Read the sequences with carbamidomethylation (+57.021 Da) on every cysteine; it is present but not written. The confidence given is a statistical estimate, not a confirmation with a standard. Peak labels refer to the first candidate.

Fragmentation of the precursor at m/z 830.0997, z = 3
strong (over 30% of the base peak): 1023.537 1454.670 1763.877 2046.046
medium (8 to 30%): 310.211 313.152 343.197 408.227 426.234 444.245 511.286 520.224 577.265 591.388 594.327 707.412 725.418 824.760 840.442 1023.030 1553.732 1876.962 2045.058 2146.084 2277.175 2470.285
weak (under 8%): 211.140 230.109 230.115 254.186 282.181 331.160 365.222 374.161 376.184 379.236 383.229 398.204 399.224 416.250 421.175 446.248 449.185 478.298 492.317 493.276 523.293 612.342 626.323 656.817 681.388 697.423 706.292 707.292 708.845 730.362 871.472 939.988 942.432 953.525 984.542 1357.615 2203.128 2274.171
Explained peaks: y4 (376.18), y6 +SN (577.27), y9 +HDL (942.43), y13 (1357.62), y14 +P (1454.67), y15 +V (1553.73), y17 +PI (1763.88), y18 +I (1876.96), y20 +PA (2045.06), y20(2+) (1023.03), y21 +T (2146.08), y22 +G (2203.13), y23 +A (2274.17), b4 (343.20), b5 +T (444.25), b7 +PA (612.34), b8 +I (725.42), b5-H2O (426.23), b6-H2O (523.29), b7-H2O (594.33), b8-H2O (707.41), a5 (416.25), a8 (697.42), int(TAG) (230.12), int(PAI) (282.18), int(PIV) (310.21), int(TAGT) (331.16), int(PAIP) (379.24), int(TPAI) (383.23), int(PAIPI) (492.32), int(PAIPIV) (591.39), y20(2+) isotope (1023.54)
Peptide: ITAGTPAIPIVPAACLHDLSNGGDK, very strong
Formula: C108H178N30O35S | Calculated monoisotopic mass: 2487.2792 Da | Precursor error: -0.8 ppm | Explained intensity: 65% | Bond coverage: 12 of 24 | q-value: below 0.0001 | Neutral mass: 2487.277 Da

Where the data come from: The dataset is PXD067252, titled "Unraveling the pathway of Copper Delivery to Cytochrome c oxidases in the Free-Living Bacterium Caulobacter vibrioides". The analysed material came from Caulobacter vibrioides NA1000. Sample details: strain: NA1000; material: whole cells. Digestion was done with trypsin. These spectra were measured on timsTOF Pro.